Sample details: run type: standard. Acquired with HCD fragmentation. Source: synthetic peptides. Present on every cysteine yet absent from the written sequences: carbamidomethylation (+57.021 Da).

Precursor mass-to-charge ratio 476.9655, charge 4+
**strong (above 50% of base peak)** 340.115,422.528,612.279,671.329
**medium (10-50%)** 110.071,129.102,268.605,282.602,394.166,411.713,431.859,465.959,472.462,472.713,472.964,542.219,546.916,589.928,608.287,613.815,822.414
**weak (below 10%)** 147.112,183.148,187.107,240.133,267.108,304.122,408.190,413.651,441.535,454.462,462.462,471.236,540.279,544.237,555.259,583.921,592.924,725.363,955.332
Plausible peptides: {"HECHDFEKPIGFCTK": "99%"}
Molecular formula: C83H121N23O25S2; Mass error: -0.9 ppm; Share of listed intensity explained: 71%; Precursor neutral mass: 1903.833 Da; Stretches of unproven order: C3-H4, C13-T14
Peak identities:
  612.279 y5
  340.115 b5++
  671.329 y11++
  472.713 parent-NH3++++
  411.713 y7++
  472.964 parent-NH3++++ isotope
  472.462 parent-H2O++++
  613.815 y10++
  431.859 b10+++
  282.602 b4++
  129.102 y1-H2O
  542.219 b8++
  822.414 y7
  546.916 y13+++
  394.166 b9+++
  110.071 immonium H
  589.928 y14+++
  555.259 y4
  725.363 y6
  540.279 y9++
  955.332 b7
  267.108 b2
  413.651 b6++
  147.112 y1
  408.190 y3